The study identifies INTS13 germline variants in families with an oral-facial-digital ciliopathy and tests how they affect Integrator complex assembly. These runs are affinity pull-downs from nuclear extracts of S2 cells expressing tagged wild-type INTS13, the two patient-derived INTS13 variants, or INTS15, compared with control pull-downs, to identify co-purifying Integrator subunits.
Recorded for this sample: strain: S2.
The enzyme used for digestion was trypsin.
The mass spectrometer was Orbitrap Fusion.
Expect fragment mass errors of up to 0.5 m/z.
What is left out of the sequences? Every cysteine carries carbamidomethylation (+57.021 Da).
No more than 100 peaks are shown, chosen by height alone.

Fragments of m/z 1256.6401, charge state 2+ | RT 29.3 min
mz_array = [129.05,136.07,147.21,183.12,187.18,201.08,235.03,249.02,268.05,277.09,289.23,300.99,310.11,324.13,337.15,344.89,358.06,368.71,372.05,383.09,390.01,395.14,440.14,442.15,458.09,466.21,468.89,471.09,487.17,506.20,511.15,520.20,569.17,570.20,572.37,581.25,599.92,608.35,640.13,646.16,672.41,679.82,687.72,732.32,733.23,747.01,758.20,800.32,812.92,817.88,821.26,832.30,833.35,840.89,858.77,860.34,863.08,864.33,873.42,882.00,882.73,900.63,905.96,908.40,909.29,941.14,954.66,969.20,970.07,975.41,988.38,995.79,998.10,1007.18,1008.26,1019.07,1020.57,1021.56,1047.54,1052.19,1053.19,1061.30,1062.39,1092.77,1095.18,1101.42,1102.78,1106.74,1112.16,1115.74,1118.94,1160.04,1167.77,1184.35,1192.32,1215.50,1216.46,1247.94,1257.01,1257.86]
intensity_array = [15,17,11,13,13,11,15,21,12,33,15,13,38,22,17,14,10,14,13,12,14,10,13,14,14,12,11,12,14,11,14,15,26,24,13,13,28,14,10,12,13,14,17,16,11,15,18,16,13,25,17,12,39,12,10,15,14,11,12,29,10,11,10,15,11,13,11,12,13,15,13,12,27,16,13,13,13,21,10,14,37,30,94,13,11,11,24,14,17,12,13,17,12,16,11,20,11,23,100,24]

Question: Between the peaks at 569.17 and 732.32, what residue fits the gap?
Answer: With a residue mass of 163.06, tyrosine (Y) matches the gap of 163.15.

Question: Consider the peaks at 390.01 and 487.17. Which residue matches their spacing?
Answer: The observed gap, 97.16, agrees with the residue mass of proline (P), 97.05.

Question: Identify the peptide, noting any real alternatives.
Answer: EFIPLLFHHYPVSVTYCVYK
ID confidence: very strong
Other possibilities: none

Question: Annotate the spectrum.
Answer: 129.05: y1-H2O, 136.07: Y immonium, 249.02: a2, 277.09: b2, 310.11: y2, 372.05: b3-H2O, 390.01: b3, 487.17: b4, 569.17: y4, 608.35: y10 2+, 732.32: y5, 833.35: y6, 860.34: b7, 882.00: b15-H2O 2+, 1062.39: y17 2+, 1101.42: y9-NH3, 1215.50: y10, 1216.46: y10 isotope

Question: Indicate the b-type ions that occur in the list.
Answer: b2, b3, b4 and b7.

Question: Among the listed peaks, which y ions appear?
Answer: y2, y4, y5, y6, y10 and y17.